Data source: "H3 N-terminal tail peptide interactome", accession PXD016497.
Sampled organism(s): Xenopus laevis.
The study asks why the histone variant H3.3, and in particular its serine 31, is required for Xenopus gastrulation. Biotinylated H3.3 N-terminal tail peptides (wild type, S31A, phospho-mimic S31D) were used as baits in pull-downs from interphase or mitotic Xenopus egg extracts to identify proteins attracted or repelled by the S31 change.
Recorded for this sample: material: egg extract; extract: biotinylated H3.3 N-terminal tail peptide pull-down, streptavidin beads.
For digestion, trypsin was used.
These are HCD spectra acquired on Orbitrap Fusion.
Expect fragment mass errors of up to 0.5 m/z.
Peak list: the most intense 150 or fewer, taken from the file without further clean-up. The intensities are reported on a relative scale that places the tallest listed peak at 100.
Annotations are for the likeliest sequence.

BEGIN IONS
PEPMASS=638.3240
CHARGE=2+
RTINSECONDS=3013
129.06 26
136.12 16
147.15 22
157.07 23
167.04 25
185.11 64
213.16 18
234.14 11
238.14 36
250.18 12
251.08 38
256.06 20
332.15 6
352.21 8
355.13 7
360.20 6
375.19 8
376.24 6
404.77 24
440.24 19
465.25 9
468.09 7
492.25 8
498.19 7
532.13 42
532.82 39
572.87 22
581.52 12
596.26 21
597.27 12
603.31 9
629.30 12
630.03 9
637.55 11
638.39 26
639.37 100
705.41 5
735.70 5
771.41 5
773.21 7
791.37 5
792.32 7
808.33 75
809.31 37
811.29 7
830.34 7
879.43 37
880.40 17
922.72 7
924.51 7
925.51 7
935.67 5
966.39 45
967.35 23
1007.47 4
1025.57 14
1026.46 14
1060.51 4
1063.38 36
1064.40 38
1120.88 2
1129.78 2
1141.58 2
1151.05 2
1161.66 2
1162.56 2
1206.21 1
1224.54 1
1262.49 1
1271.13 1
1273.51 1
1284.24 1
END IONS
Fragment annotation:
y1 +K: 147.15
y4 +GNF: 465.25
y5 +M: 596.26
y7 +PD: 808.33
y7^2: 404.77
y8 +A: 879.43
y9 +S: 966.39
y10 +P: 1063.38
y10^2: 532.13
b2 +VL: 213.16
b8: 811.29
y1-H2O: 129.06
y7-NH3: 791.37
a2: 185.11
a5 or y8^2: 440.24
precursor-H2O^2: 629.30
y7+i: 809.31
y8+i: 880.40
y9+i: 967.35
Putative peptide: VLPSAPDMGNFK
Match confidence: 99%
Error: +0.4 ppm
Order taken from the database: V1-L2, P6-D7, G9-F11